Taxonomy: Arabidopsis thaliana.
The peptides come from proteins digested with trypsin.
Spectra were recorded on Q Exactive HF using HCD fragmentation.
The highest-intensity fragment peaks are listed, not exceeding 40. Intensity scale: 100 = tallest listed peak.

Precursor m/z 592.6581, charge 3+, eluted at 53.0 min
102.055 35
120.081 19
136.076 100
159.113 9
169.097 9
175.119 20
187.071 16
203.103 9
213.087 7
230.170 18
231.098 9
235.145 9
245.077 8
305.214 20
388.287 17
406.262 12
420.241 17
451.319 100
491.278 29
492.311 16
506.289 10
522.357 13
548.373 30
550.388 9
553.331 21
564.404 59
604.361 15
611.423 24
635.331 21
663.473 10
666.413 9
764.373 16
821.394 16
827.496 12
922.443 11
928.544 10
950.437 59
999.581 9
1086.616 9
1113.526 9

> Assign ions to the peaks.
  451.319 y1 +K[TMTpro]
  564.404 y2 +L
  663.473 y3 +V
  506.289 b2 +[TMTpro]-SN
  635.331 b3 +E
  764.373 b4 +E
  821.394 b5 +G
  950.437 b6 +E
  922.443 a6
  187.071 int(EG)
  102.055 imm. E
  136.076 imm. Y
  305.214 whole tag

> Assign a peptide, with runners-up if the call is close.
[TMTpro]-SNEEGEYVLK[TMTpro]
Conf.: confident, 99%
Alternatives: none

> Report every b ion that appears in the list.
b2, b3, b4, b5 and b6.

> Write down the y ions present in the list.
y1, y2 and y3.